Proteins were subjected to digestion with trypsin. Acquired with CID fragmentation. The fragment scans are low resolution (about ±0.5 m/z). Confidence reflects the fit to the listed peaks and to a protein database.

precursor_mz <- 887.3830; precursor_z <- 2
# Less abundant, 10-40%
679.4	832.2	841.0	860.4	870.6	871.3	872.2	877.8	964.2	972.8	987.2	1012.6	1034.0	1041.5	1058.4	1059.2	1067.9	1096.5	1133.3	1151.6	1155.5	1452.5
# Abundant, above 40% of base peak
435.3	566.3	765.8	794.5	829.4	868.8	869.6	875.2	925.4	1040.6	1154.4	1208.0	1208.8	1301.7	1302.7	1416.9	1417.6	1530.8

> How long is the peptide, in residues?
Length: 14 residues.

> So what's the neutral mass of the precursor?
(m/z − 1.00728) × 2 = 1772.751 Da.

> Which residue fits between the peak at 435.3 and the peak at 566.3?
That is a gap of 131.0, so it matches methionine (M) (residue mass 131.0).

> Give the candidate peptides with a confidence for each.
1) NENDFNDMDLMLFR (prob. 0.99)

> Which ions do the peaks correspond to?
y3 435.3, y4 566.3, y5 679.4, y6 794.5, y7 925.4, y8 1040.6, y9 1154.4, y10 1301.7, y11 1416.9, y12 1530.8, y12 2+ 765.8, b12 1452.5, y8 M+1 1041.5, y9 M+1 1155.5, y10 M+1 1302.7

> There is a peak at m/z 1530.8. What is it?
m/z 1530.8 is labelled y12, which refers to the last 12 residues (NDFNDMDLMLFR), charge 1+.

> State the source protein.
Anthranilate synthase component 1 (trpE, A0A1M5W621, Butyrivibrio fibrisolvens), residues 145 to 158.

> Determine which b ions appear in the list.
b12.

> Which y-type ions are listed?
y3, y4, y5, y6, y7, y8, y9, y10, y11 and y12.